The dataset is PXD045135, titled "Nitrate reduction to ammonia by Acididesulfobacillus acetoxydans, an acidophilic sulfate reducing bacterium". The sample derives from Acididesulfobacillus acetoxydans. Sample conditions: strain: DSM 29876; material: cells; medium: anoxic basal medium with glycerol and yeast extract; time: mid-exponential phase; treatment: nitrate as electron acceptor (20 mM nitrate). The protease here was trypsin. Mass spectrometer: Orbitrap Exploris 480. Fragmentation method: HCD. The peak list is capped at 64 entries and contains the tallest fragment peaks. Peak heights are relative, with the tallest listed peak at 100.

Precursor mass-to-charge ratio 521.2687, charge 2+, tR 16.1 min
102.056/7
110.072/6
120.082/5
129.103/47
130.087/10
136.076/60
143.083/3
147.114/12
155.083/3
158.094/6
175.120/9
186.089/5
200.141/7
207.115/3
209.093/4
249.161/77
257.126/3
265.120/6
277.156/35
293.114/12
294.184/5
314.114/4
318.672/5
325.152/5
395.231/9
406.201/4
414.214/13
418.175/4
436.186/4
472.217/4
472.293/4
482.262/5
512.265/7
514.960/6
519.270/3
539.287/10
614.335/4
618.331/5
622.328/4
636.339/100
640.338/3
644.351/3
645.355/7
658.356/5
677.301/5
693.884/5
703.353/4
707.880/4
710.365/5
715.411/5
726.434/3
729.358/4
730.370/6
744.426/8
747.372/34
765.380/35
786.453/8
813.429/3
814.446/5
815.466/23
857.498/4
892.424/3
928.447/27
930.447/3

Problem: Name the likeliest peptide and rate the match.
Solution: IYEPGSTFK (high, 99%)

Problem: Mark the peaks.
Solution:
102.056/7 [immonium E]
110.072/6 [?]
120.082/5 [immonium F]
129.103/47 [y1-H2O]
130.087/10 [y1-NH3]
136.076/60 [immonium Y]
143.083/3 [?]
147.114/12 [y1]
155.083/3 [int(PG)]
158.094/6 [?]
175.120/9 [?]
186.089/5 [?]
200.141/7 [?]
207.115/3 [?]
209.093/4 [?]
249.161/77 [a2]
257.126/3 [?]
265.120/6 [int(YE-CO)]
277.156/35 [b2]
293.114/12 [int(YE)]
294.184/5 [y2]
314.114/4 [?]
318.672/5 [y6^2]
325.152/5 [?]
395.231/9 [y3]
406.201/4 [b3]
414.214/13 [?]
418.175/4 [?]
436.186/4 [?]
472.217/4 [?]
472.293/4 [?]
482.262/5 [y4]
512.265/7 [prec-H2O^2]
514.960/6 [?]
519.270/3 [?]
539.287/10 [y5]
614.335/4 [?]
618.331/5 [y6-H2O]
622.328/4 [?]
636.339/100 [y6]
640.338/3 [?]
644.351/3 [?]
645.355/7 [?]
658.356/5 [?]
677.301/5 [?]
693.884/5 [?]
703.353/4 [?]
707.880/4 [?]
710.365/5 [?]
715.411/5 [?]
726.434/3 [?]
729.358/4 [?]
730.370/6 [?]
744.426/8 [?]
747.372/34 [y7-H2O]
765.380/35 [y7]
786.453/8 [?]
813.429/3 [?]
814.446/5 [?]
815.466/23 [?]
857.498/4 [?]
892.424/3 [?]
928.447/27 [y8]
930.447/3 [?]

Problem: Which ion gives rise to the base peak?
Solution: The ion y6 gives the peak at m/z 636.339; it corresponds to the last 6 residues (PGSTFK), charge 1+.

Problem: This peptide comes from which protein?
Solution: Penicillin binding protein transpeptidase domain (DEACI_2550, A0A8S0X5R9), residues 298 to 306.

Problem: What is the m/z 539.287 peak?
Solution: Assignment for m/z 539.287: y5, i.e. the last 5 residues (GSTFK), charge 1+.